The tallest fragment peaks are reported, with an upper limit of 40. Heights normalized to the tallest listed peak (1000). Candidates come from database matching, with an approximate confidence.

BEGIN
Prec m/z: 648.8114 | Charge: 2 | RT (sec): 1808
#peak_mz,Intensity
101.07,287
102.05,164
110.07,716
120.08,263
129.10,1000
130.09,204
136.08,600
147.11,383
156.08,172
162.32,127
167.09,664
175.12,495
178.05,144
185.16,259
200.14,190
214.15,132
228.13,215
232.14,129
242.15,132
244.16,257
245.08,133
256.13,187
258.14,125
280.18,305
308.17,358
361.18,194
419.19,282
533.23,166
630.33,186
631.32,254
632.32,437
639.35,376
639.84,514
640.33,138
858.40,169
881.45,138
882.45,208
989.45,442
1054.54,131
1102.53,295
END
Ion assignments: 175.12: y1, 232.14: y2, 361.18: y3, 533.23: y5, 989.45: y9, 1102.53: y10, 308.17: b2, 167.09: a1, 280.18: a2, 102.05: imm(E), 110.07: imm(H)
Peptide call: H(cam)IDLVEGDEGR
P(correct): 75%
Other contenders: (cam)-HIDLVEGDEGR (prob. 10%)
Same sequence; the site is what is uncertain.
Organism: Homo sapiens

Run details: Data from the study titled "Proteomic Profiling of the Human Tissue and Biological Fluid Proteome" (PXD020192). Taxon: Homo sapiens. Recorded for this sample: material: frontal cortex; clinical group: normal. The peptides come from proteins digested with trypsin. Run on Q Exactive HF, fragmented with HCD.